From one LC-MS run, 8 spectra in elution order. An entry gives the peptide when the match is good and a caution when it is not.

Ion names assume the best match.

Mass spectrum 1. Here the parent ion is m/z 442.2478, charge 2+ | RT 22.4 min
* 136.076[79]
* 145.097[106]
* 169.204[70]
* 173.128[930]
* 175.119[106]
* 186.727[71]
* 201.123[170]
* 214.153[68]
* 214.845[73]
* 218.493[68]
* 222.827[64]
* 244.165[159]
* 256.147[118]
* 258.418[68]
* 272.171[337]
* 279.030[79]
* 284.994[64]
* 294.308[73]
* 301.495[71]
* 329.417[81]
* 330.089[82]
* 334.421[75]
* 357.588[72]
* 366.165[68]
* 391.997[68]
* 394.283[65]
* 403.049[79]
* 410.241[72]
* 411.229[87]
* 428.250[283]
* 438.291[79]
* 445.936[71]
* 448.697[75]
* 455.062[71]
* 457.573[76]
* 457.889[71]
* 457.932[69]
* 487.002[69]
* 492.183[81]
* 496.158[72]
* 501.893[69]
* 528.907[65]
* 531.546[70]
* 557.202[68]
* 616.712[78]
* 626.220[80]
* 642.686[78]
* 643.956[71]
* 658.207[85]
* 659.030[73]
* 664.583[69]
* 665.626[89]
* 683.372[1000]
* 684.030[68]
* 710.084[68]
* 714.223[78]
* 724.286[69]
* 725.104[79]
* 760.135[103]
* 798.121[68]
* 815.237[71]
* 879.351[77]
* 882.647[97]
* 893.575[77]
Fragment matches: 173.13 a2; 201.12 b2; 244.17 y2; 256.15 y5-H2O²⁺; 410.24 y4-H2O; 411.23 y4-NH3; 428.25 y4; 683.37 y7
Proposed sequence: TVGPTPSPK - 0.80

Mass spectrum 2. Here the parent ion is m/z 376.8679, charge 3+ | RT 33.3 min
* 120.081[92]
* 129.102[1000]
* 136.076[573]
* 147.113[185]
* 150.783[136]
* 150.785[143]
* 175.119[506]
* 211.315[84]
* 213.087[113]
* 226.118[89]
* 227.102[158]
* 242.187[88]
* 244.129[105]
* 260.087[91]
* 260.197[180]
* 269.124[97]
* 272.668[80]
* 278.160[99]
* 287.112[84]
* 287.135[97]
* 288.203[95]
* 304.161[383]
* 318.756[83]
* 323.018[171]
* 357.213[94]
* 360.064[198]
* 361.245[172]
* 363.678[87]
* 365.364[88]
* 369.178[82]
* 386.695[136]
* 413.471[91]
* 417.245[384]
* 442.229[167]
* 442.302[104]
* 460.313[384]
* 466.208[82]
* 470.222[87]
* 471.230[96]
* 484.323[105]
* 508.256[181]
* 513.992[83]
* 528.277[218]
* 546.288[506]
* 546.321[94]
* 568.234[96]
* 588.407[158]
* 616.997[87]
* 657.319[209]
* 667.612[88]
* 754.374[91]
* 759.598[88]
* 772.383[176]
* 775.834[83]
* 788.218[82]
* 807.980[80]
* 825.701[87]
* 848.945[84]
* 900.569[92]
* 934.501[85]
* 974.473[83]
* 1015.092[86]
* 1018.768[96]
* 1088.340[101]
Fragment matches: 175.12 y1; 242.19 b2; 287.14 y2-NH3; 304.16 y2; 357.21 b3; 386.70 y6²⁺; 417.25 y3; 470.22 internal KDPE; 508.26 y8²⁺; 528.28 y4-H2O; 546.29 y4; 657.32 y5-H2O; 754.37 y6-H2O; 772.38 y6
Proposed sequence: IKDPEEIER - 0.99
Molecular formula: C48H81N13O18
Precursor error: -0.3 ppm
Bond coverage: 7 of 8
Order not fixed by the main ion series: P4-E5

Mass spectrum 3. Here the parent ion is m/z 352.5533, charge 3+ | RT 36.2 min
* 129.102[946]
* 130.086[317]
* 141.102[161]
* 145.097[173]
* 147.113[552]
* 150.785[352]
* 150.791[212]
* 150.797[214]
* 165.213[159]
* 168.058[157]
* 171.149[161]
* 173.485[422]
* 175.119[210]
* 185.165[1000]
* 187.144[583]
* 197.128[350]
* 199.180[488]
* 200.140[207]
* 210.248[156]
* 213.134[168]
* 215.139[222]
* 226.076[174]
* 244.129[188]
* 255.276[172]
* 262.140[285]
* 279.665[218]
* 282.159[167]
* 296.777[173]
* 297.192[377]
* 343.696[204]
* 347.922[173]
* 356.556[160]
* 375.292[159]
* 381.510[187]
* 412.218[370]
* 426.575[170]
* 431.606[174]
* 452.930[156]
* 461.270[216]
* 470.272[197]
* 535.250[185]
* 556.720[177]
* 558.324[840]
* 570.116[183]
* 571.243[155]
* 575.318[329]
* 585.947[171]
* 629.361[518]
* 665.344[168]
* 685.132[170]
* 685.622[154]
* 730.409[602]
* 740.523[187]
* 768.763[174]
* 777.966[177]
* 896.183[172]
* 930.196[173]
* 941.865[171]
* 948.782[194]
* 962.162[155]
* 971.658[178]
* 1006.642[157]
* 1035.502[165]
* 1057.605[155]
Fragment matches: 129.10 y1-H2O; 130.09 y1-NH3; 147.11 y1; 185.17 a2; 244.13 y2-H2O; 262.14 y2; 279.67 y5²⁺; 297.19 internal PAK; 412.22 internal PAKD; 461.27 y4; 558.32 y5; 629.36 y6; 730.41 y7
Proposed sequence: VLITAPAKDK - 0.99
Molecular formula: C48H86N12O14
Precursor error: -0.5 ppm
Bond coverage: 6 of 9
Order not fixed by the main ion series: V1-I3, A7-K8

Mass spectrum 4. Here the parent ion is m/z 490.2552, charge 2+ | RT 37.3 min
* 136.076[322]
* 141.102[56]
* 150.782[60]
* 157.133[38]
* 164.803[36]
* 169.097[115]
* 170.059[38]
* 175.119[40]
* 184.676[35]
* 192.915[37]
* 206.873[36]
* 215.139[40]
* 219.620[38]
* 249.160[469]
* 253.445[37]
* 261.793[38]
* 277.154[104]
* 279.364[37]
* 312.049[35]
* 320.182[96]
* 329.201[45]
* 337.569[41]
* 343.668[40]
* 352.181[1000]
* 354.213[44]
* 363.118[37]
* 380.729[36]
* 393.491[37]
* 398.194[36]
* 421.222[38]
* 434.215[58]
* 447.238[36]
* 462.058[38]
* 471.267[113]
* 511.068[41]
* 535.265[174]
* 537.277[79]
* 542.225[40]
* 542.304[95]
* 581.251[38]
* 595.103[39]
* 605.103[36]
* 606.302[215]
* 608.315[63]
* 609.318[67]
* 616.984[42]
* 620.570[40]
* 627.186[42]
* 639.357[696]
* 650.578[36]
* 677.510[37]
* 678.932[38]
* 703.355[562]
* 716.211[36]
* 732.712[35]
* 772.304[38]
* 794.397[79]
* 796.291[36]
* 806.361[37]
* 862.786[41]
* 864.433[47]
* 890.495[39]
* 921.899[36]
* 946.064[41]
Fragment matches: 136.08 immonium Y; 141.10 internal PA-CO; 169.10 internal PA; 175.12 y1; 249.16 a2; 277.15 b2; 320.18 y6-CH4SO²⁺; 343.67 y6-NH3²⁺; 352.18 y6²⁺; 421.22 y3; 471.27 y4-CH4SO; 535.27 y4; 542.30 y5-CH4SO; 606.30 y5; 639.36 y6-CH4SO; 703.36 y6
Proposed sequence: IYPANVM(+15.99)R - 0.99
Molecular formula: C43H70N12O12S
Precursor error: +0.2 ppm
Bond coverage: 5 of 7
Order not fixed by the main ion series: I1-Y2, V6-M7

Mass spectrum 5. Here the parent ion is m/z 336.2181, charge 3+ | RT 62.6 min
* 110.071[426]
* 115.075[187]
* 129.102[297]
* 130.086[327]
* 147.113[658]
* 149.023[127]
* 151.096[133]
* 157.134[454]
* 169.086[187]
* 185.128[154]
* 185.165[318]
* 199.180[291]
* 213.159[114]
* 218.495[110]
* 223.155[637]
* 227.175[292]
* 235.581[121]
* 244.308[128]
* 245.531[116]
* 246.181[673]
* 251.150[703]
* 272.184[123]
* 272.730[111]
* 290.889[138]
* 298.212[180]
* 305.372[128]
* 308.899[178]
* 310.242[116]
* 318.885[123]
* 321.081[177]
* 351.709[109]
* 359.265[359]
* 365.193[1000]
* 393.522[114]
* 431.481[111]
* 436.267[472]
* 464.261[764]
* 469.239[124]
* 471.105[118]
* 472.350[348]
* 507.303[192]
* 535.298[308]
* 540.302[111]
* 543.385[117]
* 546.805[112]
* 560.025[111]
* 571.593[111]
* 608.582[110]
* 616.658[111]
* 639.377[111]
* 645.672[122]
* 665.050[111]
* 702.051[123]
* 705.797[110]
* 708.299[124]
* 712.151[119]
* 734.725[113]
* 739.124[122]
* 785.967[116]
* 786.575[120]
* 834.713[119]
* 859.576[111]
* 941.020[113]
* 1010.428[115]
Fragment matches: 110.07 immonium H; 129.10 y1-H2O; 130.09 y1-NH3; 147.11 y1; 157.13 internal AI-CO; 185.13 internal AI; 185.17 internal IV-CO; 199.18 internal II-CO; 213.16 internal IV; 223.16 a2; 227.18 internal II; 246.18 y2; 251.15 b2; 298.21 internal AII; 359.27 y3; 365.19 b4; 436.27 a5; 464.26 b5; 472.35 y4; 507.30 a6; 535.30 b6; 543.39 y5
Proposed sequence: HLGGVAIIVK - 0.99
Molecular formula: C47H83N13O11
Precursor error: -1.0 ppm
Bond coverage: 7 of 9
Order not fixed by the main ion series: H1-L2

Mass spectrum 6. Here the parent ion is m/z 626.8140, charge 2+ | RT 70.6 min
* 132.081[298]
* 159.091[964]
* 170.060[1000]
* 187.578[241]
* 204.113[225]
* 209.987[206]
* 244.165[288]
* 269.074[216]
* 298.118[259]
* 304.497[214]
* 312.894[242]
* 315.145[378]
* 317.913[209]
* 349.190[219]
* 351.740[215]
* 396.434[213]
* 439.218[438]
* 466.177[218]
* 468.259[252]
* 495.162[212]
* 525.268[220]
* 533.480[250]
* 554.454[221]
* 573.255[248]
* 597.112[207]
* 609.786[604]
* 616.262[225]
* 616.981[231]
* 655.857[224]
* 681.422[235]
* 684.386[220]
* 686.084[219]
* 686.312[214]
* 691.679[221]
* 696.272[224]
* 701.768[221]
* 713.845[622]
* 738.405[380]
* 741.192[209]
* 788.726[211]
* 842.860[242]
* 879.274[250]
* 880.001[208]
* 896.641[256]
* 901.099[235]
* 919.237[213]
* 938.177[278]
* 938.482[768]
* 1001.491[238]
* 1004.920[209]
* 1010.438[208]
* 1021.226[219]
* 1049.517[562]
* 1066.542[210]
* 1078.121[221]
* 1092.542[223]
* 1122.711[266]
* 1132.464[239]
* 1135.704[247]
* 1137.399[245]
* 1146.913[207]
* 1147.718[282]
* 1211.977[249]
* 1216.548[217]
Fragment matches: 159.09 immonium W; 298.12 b2-NH3; 315.15 b2; 439.22 y3; 738.41 y6; 938.48 y8; 1049.52 y9-NH3; 1066.54 y9
Proposed sequence: WQEALSVYEK - 0.90
Molecular formula: C58H85N13O18
Precursor error: -0.1 ppm
Bond coverage: 4 of 9
Order not fixed by the main ion series: E3-A4, L5-V7, Y8-K10

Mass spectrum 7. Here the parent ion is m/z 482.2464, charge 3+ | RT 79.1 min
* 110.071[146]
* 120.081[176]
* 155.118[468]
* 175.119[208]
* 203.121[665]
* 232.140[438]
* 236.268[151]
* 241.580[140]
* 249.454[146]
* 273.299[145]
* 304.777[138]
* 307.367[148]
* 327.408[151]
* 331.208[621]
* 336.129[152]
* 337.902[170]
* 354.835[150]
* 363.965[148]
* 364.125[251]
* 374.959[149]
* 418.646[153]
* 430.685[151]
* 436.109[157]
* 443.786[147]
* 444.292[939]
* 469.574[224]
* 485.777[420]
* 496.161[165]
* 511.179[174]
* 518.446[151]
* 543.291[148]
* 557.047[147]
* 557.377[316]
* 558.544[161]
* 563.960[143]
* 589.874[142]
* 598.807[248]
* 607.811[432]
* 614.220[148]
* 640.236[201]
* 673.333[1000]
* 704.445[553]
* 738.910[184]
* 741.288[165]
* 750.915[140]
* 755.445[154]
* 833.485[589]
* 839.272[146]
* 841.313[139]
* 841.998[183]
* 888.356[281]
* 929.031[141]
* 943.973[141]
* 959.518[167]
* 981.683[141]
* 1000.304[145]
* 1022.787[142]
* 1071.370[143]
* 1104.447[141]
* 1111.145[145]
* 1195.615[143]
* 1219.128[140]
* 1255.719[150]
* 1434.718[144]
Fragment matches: 110.07 immonium H; 120.08 immonium F; 175.12 y1; 203.12 a2; 232.14 y2; 331.21 y3; 444.29 y4; 485.78 y8²⁺; 511.18 internal EDHE; 543.29 y9²⁺; 557.38 y5; 598.81 y10-H2O²⁺; 607.81 y10²⁺; 673.33 y11²⁺; 704.45 y6; 741.29 b6; 833.49 y7; 888.36 b7
Proposed sequence: VMEDHEFILVGR - 0.99
Molecular formula: C64H101N17O19S
Precursor error: -0.5 ppm
Bond coverage: 11 of 11
Order not fixed by the main ion series: none

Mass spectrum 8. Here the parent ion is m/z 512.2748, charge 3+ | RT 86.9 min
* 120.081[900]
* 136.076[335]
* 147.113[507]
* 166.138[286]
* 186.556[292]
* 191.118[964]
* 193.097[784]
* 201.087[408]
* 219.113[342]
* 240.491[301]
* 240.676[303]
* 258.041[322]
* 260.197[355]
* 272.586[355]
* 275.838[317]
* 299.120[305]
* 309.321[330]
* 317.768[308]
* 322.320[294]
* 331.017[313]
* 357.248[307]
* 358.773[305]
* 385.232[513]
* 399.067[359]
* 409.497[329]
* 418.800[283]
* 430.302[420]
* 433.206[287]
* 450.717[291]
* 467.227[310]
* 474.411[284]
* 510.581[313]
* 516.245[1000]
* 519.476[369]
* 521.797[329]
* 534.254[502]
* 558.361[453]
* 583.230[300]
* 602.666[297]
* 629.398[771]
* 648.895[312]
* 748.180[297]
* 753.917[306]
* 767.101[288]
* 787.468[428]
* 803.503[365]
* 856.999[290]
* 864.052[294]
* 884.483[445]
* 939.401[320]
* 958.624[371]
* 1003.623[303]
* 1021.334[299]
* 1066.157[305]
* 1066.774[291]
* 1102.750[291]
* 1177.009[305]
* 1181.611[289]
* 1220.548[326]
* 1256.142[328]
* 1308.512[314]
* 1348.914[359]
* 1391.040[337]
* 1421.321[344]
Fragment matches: 120.08 immonium F; 147.11 y1; 191.12 a2; 219.11 b2; 260.20 y2; 385.23 y8-H2O²⁺; 430.30 y4; 516.25 b5-H2O; 534.25 b5; 558.36 y5; 629.40 y6; 787.47 y8; 884.48 y9-H2O
Proposed sequence: FAESVVDGTAQAVLK - 0.99
Molecular formula: C68H111N17O23
Precursor error: -0.8 ppm
Bond coverage: 8 of 14
Order not fixed by the main ion series: F1-A2, E3-V5, V6-D7, G8-T9, A12-V13

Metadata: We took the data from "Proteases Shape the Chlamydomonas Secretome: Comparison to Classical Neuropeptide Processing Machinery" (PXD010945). Sample from Chlamydomonas reinhardtii. Soluble mating secretome separated by SDS-PAGE, gel slices in-gel digested with trypsin; nanoUPLC C18 reversed-phase, 3-35% acetonitrile gradient, Orbitrap Fusion DDA; Mascot search. Sample details: material: soluble secretome of mating gametes; extract: SDS-PAGE gel slice, tryptic digest. The digestion used trypsin. Mass spectrometer used: Orbitrap Fusion.